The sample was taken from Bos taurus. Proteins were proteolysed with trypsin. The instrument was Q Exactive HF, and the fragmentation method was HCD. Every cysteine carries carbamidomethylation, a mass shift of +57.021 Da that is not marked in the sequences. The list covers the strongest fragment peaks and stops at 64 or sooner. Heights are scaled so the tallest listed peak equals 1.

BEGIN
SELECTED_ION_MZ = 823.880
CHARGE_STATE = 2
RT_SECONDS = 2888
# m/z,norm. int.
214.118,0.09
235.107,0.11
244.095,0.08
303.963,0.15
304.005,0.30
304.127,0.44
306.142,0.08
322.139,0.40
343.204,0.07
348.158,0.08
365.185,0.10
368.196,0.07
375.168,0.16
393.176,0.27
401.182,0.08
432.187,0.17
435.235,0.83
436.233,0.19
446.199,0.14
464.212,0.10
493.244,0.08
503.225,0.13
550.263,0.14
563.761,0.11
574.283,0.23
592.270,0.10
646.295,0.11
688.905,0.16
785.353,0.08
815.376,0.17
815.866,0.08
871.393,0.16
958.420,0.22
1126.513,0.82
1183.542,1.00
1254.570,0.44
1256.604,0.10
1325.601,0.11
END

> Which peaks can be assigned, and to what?
435.235 = y3 +PYR, 550.263 = y4 +D, 871.393 = y7 +SYA, 958.420 = y8 +S, 1126.513 = y10 +PA, 563.761 = y10++, 1183.542 = y11 +G, 592.270 = y11++, 1254.570 = y12 +A, 1325.601 = y13 +A, 322.139 = b3 +ASY, 393.176 = b4 +A, 464.212 = b5 +A, 304.127 = b3-H2O, 375.168 = b4-H2O, 446.199 = b5-H2O, 503.225 = b6-H2O, 235.107 = internal YA, 306.142 = internal YAA

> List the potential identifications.
ASYAAGPASSYADPYR 0.99

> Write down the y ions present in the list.
y3, y4, y7, y8, y10, y11, y12 and y13.